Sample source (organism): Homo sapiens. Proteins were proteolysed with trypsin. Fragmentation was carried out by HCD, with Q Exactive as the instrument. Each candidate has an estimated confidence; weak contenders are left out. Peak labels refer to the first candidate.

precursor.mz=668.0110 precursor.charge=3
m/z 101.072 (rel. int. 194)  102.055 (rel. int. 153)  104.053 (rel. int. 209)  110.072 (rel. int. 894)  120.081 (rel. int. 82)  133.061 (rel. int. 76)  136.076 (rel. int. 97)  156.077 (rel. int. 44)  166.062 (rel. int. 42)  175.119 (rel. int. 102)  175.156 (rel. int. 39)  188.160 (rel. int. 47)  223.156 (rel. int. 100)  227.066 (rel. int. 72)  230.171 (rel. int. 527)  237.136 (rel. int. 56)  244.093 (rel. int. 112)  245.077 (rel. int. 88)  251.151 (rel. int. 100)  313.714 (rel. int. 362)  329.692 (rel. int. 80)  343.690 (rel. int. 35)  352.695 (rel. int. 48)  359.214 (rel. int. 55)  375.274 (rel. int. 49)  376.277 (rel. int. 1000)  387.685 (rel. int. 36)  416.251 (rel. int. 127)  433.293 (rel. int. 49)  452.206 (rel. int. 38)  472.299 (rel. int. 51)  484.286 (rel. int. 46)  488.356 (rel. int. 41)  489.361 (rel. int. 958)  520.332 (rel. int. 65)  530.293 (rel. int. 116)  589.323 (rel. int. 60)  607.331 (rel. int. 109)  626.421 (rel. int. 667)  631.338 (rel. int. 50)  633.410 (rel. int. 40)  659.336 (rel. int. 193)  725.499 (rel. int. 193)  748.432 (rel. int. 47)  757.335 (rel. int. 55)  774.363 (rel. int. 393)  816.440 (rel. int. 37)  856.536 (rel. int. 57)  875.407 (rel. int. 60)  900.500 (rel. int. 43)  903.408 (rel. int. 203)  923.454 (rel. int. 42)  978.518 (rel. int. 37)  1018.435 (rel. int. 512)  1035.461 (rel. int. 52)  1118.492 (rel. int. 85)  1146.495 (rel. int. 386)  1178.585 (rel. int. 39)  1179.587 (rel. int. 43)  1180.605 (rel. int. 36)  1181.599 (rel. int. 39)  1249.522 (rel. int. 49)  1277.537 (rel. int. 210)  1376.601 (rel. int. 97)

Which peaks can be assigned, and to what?
376.277 -> y1 +K[+229.1629]; 489.361 -> y2 +L; 626.421 -> y3 +H; 313.714 -> y3^2; 856.536 -> y5 +MV; 416.251 -> b1 +[+229.1629]-W; 530.293 -> b2 +N; 659.336 -> b3 +E; 774.363 -> b4 +D; 903.408 -> b5 +E; 1018.435 -> b6 +D; 1146.495 -> b7 +Q; 1277.537 -> b8 +M; 1376.601 -> b9 +V; 757.335 -> b10^2 +H; 484.286 -> y6-NH3^2; 631.338 -> a3; 875.407 -> a5; 1118.492 -> a7; 223.156 -> internal HL-CO; 227.066 -> internal ED-H2O; 237.136 -> internal VH; 244.093 -> internal NE; 245.077 -> internal ED; 251.151 -> internal HL; 101.072 -> immonium Q; 102.055 -> immonium E; 104.053 -> immonium M; 110.072 -> immonium H; 230.171 -> intact tag

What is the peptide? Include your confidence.
[+229.1629]-WNEDEDQMVHLK[+229.1629], probability 0.99